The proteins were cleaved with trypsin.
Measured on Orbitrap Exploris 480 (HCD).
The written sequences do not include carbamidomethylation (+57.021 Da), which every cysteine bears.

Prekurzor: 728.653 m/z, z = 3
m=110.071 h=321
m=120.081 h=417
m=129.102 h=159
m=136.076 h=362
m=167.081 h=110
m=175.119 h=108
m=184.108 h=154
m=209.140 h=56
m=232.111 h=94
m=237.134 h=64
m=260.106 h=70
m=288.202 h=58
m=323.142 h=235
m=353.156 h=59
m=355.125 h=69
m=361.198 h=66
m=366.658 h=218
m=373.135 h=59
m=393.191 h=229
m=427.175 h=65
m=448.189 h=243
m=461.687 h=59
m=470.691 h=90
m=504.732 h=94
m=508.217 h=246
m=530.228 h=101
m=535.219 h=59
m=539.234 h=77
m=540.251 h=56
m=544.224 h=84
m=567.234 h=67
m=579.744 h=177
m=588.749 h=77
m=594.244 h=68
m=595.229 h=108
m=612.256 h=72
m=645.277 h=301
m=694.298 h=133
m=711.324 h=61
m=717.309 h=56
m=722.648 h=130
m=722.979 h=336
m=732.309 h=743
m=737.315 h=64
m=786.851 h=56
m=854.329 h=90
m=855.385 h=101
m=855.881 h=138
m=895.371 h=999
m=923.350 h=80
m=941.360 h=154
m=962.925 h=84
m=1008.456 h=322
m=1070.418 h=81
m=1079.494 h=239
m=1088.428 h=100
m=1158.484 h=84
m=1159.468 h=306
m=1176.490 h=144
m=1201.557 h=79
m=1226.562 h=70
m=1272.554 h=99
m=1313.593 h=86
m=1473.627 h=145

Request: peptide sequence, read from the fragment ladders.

The precursor ion (m/z 728.653, charge 3+) has a neutral mass of 2182.937 Da.

The y series goes from the C-terminus, and its starting value is water plus a proton (19.018):
y1 175.119: +156.101 = R
y3 393.191: +218.072 = maybe A + M(+15.99), or M + S; order not shown
y4 508.217: +115.026 = D
y5 645.277: +137.060 = H
y6 732.309: +87.032 = S
y7 895.371: +163.062 = Y
y8 1008.456: +113.085 = L/I
y9 1079.494: +71.038 = A
y10 1226.562: +147.068 = F
y11 1313.593: +87.031 = S
y12 1473.627: +160.034 = C(+57.02)
Taking the last y ion from MH+ leaves 710.32 = a stretch of undetermined residues

b ladder from the N-terminus, baseline proton = 1.007:
b2 260.106: +259.099 = maybe C(+57.02) + V, or M + Q; order not shown
b? 612.256: +352.150 = a stretch of undetermined residues
b? 711.324: +99.068 = V
b? 1176.490: +465.166 = a stretch of undetermined residues

These steps get as far as [259.099][352.150]VCSFALYSHD[218.072]R, leaving the gaps open. Leu and Ile weigh the same, so both are written L.

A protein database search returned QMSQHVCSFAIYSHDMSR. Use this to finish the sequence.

259.099 = QM (calculated 259.099)
352.150 = SQH (calculated 352.150)
218.072 = MS (calculated 218.073)
Peptide mass: 2182.935 Da (calculated).

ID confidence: high
What each peak is:
110.071 → Imm-H
120.081 → Imm-F
136.076 → Imm-Y
175.119 → y1
209.140 → internal-HV-CO
232.111 → a2
237.134 → internal-HV
260.106 → b2
323.142 → y5²⁺
353.156 → internal-SQH
366.658 → y6²⁺
393.191 → y3
427.175 → b7-H2O²⁺
448.189 → y7²⁺
470.691 → b8-H2O²⁺
504.732 → y8²⁺
508.217 → y4
540.251 → y9²⁺
544.224 → b9-H2O²⁺
579.744 → b10-H2O²⁺
588.749 → b10²⁺
594.244 → b5-H2O
595.229 → b5-NH3
612.256 → b5
645.277 → y5
694.298 → b6-NH3
711.324 → b6
722.648 → p-H2O³⁺
722.979 → p-NH3³⁺
732.309 → y6
737.315 → y12²⁺
786.851 → y13²⁺
854.329 → b7-NH3
855.385 → y14²⁺
855.881 → y14²⁺+i
895.371 → y7
941.360 → b8-NH3
962.925 → y16²⁺
1008.456 → y8
1079.494 → y9
1088.428 → b9-NH3
1158.484 → b10-H2O
1159.468 → b10-NH3
1176.490 → b10
1226.562 → y10
1272.554 → b11-NH3
1313.593 → y11
1473.627 → y12